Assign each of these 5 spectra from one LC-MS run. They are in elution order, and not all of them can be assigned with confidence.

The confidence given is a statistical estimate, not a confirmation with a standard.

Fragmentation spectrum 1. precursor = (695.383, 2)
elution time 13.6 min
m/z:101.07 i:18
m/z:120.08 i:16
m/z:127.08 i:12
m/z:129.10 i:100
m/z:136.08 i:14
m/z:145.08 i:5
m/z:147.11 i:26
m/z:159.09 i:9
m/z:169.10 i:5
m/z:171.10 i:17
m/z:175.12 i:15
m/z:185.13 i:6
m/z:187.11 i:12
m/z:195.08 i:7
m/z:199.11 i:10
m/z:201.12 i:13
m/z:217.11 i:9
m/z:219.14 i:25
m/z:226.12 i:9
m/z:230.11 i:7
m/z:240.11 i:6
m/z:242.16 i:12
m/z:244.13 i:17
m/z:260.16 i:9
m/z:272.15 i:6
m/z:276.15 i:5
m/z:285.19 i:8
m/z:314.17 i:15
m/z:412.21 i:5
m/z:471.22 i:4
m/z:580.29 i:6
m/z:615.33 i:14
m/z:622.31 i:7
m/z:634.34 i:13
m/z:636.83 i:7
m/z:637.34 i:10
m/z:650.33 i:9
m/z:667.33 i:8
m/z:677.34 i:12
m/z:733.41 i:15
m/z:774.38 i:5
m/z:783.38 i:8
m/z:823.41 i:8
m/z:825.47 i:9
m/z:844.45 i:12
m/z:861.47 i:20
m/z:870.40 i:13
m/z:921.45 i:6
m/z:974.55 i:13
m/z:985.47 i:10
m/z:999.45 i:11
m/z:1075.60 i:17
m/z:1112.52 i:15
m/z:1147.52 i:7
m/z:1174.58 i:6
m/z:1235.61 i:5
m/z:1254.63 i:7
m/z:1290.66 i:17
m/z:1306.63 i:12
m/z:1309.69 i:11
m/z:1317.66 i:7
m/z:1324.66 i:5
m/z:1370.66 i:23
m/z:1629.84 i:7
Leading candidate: VSQTLQVTEGTVK
How sure: 95%
Modifications: none
Molecular formula: C59H104N16O22
Precursor neutral mass: 1388.751 Da
Peak labels: 101.07: Q immonium; 129.10: y1-H2O; 169.10: b2-H2O; 187.11: b2; 634.34: y6; 637.34: y12-NH3++; 733.41: y7; 844.45: y8-NH3; 861.47: y8; 974.55: y9; 1075.60: y10

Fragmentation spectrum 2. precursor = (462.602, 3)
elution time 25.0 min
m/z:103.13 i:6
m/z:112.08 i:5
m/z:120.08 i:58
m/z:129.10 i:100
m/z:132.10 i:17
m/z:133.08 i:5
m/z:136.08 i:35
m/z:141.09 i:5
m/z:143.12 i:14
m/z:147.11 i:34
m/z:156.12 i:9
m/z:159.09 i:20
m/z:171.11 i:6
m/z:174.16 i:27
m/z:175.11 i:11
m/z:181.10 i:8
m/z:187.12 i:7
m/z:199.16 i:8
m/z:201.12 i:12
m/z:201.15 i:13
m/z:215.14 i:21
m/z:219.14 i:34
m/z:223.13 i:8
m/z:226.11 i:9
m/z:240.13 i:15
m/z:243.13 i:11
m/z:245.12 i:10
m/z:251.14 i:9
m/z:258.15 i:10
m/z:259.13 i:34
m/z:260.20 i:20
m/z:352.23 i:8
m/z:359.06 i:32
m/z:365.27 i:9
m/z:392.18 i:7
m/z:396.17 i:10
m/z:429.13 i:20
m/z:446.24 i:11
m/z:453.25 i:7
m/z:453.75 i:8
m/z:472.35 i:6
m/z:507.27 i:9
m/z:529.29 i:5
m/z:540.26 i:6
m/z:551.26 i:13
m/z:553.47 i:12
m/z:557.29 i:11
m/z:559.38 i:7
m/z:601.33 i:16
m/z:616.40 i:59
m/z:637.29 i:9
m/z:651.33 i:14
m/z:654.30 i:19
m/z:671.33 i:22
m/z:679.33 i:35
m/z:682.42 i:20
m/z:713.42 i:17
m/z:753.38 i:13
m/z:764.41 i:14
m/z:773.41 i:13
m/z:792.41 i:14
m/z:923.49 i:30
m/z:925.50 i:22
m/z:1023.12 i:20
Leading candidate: KNWQNVGSLVIK
How sure: 95%
Modifications: none
Molecular formula: C63H104N18O17
Precursor neutral mass: 1384.784 Da
Peak labels: 147.11: y1; 159.09: W immonium; 260.20: y2; 472.35: y4; 529.29: a4; 540.26: b4-NH3; 557.29: b4; 559.38: y5; 616.40: y6; 654.30: b5-NH3; 671.33: b5

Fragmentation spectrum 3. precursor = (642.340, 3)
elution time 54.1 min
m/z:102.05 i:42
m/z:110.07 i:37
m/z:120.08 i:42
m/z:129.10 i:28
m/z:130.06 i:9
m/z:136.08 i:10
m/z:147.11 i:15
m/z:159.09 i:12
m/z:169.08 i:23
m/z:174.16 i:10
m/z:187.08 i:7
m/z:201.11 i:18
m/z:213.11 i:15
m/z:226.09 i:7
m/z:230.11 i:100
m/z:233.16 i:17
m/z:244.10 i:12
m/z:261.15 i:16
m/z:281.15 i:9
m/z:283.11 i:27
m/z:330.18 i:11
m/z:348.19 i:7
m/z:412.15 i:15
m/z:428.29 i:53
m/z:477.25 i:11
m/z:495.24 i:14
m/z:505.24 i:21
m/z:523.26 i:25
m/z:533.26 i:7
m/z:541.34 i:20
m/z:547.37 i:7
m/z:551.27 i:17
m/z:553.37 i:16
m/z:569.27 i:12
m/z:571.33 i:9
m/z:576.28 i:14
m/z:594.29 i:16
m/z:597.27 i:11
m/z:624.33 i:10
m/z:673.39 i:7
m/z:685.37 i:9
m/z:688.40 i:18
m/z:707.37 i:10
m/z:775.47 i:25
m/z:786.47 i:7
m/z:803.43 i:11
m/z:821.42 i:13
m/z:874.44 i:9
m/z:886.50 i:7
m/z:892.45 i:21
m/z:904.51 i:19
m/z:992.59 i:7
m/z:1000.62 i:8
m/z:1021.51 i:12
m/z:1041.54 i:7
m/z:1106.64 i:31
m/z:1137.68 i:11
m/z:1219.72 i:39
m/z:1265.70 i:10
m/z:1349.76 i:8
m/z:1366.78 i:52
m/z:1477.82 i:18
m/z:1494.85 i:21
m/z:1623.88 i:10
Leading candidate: EDIHVLNAEESFLPALK
How sure: 90%
Modifications: none
Molecular formula: C87H137N21O28
Precursor neutral mass: 1923.998 Da
Peak labels: 102.05: a1; 110.07: H immonium; 120.08: F immonium; 330.18: SFL-H2O internal; 348.19: SFL internal; 428.29: y4; 576.28: b5-H2O; 594.29: b5; 707.37: b6; 775.47: y7; 821.42: b7; 874.44: b8-H2O; 886.50: y8-H2O; 892.45: b8; 904.51: y8

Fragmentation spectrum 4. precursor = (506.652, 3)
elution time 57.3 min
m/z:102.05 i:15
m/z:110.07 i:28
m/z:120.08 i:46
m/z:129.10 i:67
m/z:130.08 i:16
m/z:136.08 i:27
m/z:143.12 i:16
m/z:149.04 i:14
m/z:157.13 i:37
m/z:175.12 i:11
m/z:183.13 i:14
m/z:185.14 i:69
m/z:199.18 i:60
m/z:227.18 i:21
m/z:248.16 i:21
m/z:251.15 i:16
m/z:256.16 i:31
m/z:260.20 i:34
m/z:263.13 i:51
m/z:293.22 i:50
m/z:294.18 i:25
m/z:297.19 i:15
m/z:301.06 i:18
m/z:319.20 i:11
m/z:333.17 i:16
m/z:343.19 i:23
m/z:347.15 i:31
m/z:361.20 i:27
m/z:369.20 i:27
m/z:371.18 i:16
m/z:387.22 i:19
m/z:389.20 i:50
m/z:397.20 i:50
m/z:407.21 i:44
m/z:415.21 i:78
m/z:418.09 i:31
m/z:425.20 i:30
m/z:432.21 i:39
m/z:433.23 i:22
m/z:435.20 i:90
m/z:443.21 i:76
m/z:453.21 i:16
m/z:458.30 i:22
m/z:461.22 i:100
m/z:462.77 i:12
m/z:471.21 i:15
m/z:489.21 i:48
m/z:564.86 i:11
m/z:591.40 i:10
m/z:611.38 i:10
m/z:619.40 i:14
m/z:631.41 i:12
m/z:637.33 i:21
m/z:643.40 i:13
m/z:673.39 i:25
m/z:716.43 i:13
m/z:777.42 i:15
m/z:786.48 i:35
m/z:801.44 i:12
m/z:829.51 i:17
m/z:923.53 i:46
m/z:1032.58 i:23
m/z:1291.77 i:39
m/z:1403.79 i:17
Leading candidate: ILAALLHIGNIEIK
How sure: 80%
Precursor neutral mass: 1516.934 Da
Peak labels: 102.05: E immonium; 110.07: H immonium; 129.10: y1-H2O; 199.18: a2; 227.18: b2; 260.20: y2; 673.39: y6; 786.48: y7; 923.53: y8; 1291.77: y12

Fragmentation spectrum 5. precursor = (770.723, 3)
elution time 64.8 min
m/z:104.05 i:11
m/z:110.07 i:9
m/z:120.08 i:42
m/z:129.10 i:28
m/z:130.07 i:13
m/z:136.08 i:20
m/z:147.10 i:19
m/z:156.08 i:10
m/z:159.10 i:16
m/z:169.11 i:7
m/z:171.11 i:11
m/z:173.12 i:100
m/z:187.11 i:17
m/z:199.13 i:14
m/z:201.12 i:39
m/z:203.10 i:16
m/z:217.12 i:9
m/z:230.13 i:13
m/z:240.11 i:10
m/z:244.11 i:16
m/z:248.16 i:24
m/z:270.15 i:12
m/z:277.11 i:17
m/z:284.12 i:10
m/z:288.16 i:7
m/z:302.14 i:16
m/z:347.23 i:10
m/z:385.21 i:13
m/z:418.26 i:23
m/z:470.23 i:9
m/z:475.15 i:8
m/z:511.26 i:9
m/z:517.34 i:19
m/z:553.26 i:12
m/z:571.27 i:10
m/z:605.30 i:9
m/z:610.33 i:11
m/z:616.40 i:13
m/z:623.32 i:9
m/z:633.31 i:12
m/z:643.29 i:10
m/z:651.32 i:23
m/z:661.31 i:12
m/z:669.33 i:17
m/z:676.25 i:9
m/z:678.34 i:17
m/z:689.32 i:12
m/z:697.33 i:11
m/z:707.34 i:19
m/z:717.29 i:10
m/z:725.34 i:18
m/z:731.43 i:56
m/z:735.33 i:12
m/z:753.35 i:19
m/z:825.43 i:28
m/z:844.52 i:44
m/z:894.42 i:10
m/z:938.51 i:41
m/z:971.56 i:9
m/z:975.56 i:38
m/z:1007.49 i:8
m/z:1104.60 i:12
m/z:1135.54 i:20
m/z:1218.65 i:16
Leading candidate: TVSVDSVFEQNEMIDVVAVTK
How sure: 99%
Modifications: none
Molecular formula: C100H164N24O36S
Precursor neutral mass: 2309.147 Da
Peak labels: 104.05: M immonium; 120.08: F immonium; 201.12: b2; 248.16: y2; 270.15: b3-H2O; 284.12: SVD-H2O internal; 288.16: b3; 302.14: SVD internal; 347.23: y3; 385.21: DVVA internal; 418.26: y4; 517.34: y5; 571.27: b6-H2O; 616.40: y6; 731.43: y7; 844.52: y8; 975.56: y9; 1104.60: y10; 1218.65: y11

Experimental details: Proteins were subjected to digestion with trypsin.